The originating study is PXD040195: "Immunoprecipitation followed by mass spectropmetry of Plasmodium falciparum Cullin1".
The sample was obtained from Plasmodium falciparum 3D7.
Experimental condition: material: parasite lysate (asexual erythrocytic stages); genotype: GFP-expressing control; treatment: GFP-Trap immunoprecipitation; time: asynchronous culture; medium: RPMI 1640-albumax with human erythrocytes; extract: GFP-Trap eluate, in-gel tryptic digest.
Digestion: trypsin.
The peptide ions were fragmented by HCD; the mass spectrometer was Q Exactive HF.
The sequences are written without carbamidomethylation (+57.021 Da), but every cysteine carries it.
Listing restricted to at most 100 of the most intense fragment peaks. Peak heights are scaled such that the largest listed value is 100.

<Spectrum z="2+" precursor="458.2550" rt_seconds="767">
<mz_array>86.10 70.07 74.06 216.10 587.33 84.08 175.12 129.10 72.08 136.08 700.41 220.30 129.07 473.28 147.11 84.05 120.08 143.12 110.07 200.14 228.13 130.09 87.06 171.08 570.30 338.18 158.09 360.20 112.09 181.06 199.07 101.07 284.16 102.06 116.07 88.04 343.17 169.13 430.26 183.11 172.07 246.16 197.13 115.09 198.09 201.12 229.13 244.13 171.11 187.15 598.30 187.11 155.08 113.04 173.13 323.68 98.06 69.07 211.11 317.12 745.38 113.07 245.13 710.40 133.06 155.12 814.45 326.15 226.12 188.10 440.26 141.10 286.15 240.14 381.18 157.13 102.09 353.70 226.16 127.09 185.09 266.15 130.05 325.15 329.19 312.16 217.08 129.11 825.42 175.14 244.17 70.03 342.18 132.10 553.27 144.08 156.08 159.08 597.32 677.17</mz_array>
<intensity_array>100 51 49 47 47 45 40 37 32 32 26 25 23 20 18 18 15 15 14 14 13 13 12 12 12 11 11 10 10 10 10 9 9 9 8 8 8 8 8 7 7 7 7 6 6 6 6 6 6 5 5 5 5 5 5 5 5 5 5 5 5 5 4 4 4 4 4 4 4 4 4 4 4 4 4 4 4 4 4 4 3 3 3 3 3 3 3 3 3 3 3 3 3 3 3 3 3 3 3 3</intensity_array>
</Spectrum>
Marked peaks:
m/z 86.10: immonium L/I
m/z 74.06: a1
m/z 216.10: b2
m/z 587.33: y5
m/z 175.12: y1
m/z 700.41: y6
m/z 473.28: y4
m/z 87.06: immonium N
m/z 570.30: y5-NH3
m/z 158.09: y1-NH3
m/z 360.20: y3
m/z 112.09: immonium R-NH3
m/z 199.07: b2-NH3
m/z 343.17: y3-NH3
m/z 246.16: y2
m/z 198.09: b2-H2O
m/z 229.13: y2-NH3
m/z 814.45: y7
m/z 188.10: a2
m/z 312.16: b3-NH3
m/z 129.11: immonium R
m/z 342.18: internal-NIN
Sequence: TNINLNAR
Match confidence: 99%
Modifications: none
Chemical formula: C37H66N14O13
Error: +2.3 ppm
Intensity explained: 39%
Cleavages seen: 7 of 7
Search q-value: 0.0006
Taxon: Plasmodium falciparum